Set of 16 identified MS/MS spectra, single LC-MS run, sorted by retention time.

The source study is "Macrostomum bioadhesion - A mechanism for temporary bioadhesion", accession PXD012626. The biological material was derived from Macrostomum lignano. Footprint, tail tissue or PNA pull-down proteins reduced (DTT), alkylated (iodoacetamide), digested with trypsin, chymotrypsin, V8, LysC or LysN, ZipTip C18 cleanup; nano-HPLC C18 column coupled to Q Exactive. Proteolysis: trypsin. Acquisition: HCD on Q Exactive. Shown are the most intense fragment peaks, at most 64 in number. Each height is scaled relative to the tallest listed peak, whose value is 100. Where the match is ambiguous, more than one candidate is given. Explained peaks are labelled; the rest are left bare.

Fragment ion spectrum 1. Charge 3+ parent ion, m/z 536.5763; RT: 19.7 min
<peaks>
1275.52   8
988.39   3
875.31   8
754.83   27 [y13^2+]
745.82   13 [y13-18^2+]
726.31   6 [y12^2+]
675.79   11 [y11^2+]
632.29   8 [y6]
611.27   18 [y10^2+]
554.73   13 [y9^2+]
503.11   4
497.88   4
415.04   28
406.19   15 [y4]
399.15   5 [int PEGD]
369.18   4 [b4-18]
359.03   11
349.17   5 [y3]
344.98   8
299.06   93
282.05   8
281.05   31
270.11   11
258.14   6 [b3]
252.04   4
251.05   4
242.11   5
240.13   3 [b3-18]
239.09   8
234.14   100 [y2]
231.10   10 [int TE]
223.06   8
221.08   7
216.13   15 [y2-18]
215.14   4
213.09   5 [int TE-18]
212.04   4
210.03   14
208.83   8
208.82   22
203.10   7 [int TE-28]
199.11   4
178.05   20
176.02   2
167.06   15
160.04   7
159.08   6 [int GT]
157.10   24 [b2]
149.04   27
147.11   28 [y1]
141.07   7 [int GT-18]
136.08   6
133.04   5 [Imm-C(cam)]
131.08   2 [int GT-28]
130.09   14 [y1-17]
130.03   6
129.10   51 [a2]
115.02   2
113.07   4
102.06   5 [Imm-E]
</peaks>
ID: VGTEIC[Carbamidomethyl]RC[Carbamidomethyl]PEGDSK (0.99)

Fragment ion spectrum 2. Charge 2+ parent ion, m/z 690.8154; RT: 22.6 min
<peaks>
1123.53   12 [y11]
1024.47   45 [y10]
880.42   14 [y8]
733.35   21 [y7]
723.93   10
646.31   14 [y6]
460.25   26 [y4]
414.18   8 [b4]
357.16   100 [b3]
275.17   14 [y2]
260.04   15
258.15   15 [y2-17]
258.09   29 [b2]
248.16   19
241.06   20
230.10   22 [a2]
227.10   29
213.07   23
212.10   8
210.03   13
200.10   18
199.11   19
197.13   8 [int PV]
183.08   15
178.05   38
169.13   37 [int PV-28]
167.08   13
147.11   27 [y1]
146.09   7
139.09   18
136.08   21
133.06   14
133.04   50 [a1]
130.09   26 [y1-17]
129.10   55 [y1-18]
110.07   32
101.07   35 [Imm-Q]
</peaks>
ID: C[Carbamidomethyl]PVGSFSGEGQQK (0.99)

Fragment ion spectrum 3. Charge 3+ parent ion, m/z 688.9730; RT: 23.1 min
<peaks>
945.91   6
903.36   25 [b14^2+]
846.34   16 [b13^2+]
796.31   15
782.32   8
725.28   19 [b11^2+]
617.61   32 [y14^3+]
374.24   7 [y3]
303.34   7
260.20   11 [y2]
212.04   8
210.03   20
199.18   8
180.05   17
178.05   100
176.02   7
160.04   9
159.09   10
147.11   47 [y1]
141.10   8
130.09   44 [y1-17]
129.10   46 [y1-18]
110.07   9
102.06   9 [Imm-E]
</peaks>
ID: VDEREDRC[Carbamidomethyl]NC[Carbamidomethyl]DLENIK (0.90)

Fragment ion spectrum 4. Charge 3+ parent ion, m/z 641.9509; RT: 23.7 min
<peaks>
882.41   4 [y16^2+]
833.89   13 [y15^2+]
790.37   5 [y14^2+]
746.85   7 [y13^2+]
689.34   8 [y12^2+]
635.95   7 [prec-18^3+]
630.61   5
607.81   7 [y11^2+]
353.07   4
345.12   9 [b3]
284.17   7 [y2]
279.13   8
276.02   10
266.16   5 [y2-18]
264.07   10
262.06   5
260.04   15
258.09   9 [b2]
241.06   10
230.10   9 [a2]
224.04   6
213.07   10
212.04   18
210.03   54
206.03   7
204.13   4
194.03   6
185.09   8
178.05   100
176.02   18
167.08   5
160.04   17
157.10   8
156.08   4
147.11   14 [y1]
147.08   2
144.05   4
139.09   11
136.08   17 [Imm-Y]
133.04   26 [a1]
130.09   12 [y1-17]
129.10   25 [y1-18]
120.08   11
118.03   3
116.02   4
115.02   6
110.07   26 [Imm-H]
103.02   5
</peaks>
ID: C[Carbamidomethyl]PSSDYVTNAARSAC[Carbamidomethyl]HK (0.99)

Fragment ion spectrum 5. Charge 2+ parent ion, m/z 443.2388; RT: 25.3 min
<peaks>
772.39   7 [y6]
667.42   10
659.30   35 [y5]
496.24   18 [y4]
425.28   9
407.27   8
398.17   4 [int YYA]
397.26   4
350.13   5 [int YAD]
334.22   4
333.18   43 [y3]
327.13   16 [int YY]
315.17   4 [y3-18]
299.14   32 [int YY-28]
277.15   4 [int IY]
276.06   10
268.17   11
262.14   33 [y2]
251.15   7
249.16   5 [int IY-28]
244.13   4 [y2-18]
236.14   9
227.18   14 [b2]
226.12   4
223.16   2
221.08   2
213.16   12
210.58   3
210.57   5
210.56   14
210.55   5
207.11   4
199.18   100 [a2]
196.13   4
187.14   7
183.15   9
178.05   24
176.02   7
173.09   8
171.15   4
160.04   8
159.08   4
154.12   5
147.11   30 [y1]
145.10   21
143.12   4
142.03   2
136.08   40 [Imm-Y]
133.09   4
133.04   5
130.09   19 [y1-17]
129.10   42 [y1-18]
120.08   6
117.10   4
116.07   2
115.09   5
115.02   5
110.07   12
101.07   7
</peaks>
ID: LIYYADK (0.99)

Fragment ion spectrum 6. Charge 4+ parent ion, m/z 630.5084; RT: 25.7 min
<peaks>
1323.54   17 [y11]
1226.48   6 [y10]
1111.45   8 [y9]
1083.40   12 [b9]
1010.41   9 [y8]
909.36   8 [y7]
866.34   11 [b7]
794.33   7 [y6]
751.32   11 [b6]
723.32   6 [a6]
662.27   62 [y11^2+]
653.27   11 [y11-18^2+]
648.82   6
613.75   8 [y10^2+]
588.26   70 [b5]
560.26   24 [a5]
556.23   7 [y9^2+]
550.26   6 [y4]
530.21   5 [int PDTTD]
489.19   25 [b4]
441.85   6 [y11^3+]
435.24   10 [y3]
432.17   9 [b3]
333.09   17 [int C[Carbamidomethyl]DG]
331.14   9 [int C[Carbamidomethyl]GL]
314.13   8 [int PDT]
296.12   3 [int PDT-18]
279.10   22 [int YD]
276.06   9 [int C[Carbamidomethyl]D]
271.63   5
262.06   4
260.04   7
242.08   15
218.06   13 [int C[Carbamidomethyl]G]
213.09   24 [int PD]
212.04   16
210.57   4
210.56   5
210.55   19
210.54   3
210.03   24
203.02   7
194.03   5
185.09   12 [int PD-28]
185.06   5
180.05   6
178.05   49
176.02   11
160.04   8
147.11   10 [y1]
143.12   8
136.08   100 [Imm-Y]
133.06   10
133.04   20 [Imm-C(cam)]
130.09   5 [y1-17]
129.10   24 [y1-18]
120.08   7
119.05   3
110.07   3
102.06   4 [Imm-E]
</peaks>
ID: RC[Carbamidomethyl]DGVYDC[Carbamidomethyl]GLPDTTDEDDC[Carbamidomethyl]KK (0.99)

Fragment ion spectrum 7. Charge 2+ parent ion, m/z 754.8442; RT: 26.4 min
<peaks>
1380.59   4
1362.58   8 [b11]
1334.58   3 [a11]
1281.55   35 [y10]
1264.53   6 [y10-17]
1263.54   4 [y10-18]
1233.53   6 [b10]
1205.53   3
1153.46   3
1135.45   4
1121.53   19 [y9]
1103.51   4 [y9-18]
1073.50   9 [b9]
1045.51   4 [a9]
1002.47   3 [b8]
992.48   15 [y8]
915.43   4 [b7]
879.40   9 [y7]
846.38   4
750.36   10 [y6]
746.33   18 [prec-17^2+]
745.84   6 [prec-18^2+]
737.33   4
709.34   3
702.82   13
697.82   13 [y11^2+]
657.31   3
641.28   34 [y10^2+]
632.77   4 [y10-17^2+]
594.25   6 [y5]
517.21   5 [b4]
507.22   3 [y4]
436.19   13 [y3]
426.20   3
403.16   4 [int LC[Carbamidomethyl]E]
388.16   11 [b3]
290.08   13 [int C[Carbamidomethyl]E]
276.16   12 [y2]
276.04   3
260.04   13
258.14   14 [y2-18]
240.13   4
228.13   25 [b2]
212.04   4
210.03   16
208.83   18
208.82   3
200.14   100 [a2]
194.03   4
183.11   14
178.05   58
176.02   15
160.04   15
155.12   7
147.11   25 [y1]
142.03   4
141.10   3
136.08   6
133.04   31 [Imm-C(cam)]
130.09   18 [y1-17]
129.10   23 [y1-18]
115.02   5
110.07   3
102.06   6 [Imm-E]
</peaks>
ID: NLC[Carbamidomethyl]ELERSAC[Carbamidomethyl]EK (0.99)

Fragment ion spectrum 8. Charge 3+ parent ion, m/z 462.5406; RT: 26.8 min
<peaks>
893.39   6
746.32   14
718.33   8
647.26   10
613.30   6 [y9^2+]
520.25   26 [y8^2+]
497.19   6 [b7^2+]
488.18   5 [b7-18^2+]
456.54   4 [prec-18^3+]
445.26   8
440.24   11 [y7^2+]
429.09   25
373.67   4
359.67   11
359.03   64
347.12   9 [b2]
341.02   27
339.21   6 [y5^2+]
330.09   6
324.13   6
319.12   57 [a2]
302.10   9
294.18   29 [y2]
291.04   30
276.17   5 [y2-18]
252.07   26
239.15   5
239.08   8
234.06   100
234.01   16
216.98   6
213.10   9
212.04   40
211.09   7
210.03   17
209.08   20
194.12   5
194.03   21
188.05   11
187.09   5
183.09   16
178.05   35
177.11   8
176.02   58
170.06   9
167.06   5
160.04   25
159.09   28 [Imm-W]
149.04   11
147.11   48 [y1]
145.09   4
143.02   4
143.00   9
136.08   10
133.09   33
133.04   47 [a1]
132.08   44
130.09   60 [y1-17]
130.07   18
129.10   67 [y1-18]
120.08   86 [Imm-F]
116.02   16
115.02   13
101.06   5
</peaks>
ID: C[Carbamidomethyl]WC[Carbamidomethyl]SDRQVFK (0.99)

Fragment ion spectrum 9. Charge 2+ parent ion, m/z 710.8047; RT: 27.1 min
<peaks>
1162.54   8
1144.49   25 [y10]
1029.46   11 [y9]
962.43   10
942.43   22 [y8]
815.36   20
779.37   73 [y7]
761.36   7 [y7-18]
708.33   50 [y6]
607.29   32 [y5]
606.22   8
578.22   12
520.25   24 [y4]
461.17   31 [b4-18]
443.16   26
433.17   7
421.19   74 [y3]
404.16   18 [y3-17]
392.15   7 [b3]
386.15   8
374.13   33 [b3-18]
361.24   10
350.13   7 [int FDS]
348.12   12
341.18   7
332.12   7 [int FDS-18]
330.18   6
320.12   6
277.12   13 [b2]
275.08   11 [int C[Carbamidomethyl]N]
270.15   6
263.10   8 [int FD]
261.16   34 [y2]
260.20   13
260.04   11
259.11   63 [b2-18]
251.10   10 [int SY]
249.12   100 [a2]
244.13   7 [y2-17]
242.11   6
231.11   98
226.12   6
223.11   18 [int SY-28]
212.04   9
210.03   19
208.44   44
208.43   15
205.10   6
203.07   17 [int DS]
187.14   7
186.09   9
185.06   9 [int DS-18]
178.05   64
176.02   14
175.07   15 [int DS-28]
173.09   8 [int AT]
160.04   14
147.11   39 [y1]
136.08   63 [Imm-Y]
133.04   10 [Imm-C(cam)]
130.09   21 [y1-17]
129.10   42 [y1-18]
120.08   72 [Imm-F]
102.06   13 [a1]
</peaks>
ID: EFDSYATSVC[Carbamidomethyl]NK (0.99)

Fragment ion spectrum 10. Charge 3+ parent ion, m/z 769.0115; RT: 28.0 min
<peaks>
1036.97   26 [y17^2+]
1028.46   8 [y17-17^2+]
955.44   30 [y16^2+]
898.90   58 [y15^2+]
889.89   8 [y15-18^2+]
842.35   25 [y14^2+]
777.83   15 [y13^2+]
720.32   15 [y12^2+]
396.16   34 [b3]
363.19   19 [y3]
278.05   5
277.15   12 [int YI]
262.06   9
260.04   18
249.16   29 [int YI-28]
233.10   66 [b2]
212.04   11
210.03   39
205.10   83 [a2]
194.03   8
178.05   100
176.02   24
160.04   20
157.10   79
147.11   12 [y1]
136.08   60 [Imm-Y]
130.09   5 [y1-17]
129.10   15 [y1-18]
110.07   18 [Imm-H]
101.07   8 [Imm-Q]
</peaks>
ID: TMYILEDGQC[Carbamidomethyl]RSYTSHSEK (0.90)

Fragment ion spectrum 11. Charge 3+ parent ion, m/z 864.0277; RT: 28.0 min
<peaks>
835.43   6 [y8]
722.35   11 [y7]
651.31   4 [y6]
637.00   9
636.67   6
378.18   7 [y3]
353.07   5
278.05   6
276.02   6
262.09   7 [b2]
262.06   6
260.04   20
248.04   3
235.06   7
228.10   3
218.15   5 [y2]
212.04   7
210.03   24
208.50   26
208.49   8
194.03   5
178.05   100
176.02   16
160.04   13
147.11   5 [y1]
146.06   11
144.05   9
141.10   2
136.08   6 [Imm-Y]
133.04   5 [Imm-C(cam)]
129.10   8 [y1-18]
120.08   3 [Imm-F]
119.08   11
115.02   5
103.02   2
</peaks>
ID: TC[Carbamidomethyl]GFC[Carbamidomethyl]HEKPAC[Carbamidomethyl]EDYIASSVC[Carbamidomethyl]AK (0.90)

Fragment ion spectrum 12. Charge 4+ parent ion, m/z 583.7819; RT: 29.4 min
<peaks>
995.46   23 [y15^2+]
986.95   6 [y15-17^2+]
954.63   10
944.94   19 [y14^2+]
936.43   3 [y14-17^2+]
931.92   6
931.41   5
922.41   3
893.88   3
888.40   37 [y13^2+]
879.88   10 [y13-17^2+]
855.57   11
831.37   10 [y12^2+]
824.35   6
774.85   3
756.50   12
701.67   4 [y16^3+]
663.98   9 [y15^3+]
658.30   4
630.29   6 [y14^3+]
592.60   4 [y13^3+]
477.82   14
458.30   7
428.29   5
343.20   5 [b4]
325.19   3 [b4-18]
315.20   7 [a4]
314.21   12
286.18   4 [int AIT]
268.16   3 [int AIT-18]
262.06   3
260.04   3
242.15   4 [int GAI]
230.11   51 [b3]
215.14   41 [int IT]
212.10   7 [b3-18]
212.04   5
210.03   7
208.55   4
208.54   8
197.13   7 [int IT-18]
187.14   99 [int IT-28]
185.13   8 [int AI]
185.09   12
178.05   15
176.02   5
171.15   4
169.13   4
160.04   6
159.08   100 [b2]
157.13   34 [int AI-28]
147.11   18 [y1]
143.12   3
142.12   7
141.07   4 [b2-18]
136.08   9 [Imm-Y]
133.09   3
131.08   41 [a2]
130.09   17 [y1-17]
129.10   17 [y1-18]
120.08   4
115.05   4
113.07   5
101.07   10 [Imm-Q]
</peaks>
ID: TGAITLNNC[Carbamidomethyl]RQAC[Carbamidomethyl]WRYGYK (0.90)

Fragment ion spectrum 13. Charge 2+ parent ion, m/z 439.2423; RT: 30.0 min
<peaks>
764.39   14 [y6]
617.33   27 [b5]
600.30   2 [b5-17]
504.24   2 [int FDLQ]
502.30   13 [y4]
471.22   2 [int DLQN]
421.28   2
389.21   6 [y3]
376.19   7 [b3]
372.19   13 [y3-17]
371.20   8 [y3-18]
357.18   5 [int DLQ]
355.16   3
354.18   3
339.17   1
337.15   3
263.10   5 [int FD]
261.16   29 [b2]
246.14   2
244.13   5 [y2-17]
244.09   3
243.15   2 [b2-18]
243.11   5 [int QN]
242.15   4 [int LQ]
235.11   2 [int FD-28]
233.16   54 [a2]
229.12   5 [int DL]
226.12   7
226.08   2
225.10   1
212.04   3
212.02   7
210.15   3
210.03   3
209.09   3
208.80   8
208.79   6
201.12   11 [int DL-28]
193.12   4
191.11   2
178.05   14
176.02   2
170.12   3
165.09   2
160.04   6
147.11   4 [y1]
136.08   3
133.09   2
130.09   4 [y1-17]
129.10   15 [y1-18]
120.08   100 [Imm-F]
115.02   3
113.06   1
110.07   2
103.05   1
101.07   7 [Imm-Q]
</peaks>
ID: LFDLQNK (0.98)

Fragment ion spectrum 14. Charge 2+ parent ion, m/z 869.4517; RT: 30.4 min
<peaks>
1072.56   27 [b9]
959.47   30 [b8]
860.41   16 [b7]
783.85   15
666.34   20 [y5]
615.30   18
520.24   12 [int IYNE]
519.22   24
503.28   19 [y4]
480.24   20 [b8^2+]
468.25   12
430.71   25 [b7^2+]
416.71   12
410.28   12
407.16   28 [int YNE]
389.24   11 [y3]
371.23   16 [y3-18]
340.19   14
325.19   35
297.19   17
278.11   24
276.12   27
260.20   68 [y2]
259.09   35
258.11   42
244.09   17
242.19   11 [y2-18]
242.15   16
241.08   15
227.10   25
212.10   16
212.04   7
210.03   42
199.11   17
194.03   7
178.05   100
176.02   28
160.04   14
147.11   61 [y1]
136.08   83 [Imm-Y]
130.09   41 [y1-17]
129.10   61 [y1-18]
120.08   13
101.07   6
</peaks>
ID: TC[Carbamidomethyl]TRNNIVIYNELK (0.99)

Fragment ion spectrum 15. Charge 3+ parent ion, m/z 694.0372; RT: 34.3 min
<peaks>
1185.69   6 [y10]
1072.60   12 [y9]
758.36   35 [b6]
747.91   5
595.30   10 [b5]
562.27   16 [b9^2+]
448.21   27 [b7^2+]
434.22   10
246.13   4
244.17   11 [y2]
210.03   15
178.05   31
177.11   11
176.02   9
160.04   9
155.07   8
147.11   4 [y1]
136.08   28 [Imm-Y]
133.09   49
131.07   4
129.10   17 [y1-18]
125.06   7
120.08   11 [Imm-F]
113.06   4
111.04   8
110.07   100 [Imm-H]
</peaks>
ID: RGYAFYHLDETTIRIPK (0.90)

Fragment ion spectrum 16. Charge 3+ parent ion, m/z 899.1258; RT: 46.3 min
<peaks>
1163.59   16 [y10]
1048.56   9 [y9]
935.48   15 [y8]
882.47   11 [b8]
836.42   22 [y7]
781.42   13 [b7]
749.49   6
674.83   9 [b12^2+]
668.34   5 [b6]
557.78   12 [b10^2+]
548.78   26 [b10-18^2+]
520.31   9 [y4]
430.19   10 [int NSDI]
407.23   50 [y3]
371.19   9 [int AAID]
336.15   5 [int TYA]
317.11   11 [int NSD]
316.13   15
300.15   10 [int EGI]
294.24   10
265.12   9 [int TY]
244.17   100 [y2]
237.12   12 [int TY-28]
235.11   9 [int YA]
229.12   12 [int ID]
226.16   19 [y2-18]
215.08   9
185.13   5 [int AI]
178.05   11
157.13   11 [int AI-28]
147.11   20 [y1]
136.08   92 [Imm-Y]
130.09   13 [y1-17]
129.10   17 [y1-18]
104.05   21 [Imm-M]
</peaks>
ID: LPRDEGITMTYAAIDLVNSDIYPK (0.99)